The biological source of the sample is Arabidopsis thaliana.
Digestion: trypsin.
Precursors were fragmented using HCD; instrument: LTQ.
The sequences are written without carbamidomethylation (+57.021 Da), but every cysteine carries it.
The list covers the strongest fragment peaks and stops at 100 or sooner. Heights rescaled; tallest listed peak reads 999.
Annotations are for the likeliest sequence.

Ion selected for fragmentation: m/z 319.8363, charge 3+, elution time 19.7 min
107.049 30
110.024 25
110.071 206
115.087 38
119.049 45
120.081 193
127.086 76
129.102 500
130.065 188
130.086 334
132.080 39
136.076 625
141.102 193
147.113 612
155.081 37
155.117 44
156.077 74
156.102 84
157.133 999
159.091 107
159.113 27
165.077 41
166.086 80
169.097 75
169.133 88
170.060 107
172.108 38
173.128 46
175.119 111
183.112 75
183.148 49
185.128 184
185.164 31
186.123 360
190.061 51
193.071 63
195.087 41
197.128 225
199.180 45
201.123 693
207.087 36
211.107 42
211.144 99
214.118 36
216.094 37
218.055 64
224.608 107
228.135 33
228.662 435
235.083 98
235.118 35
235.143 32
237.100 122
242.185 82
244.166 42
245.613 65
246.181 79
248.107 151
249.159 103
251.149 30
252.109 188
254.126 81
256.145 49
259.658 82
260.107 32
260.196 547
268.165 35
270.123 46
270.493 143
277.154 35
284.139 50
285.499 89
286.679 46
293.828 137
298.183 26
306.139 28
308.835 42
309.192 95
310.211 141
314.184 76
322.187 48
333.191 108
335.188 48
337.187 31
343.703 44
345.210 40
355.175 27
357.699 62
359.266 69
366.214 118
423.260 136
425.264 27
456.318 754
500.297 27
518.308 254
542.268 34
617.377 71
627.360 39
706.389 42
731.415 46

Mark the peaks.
[(147.113, "y1 +K"), (260.196, "y2 +L"), (423.260, "y3 +Y"), (706.389, "y5 +PW"), (252.109, "b2 +NH"), (129.102, "y1-18"), (130.086, "y1-17"), (242.185, "y2-18"), (235.083, "b2-17"), (110.071, "imm H"), (136.076, "imm Y"), (159.091, "imm W")]

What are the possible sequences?
NHPWYLK
Posterior probability: 90%

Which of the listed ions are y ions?
y1, y2, y3 and y5.

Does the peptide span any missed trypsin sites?
Missed cleavages: none.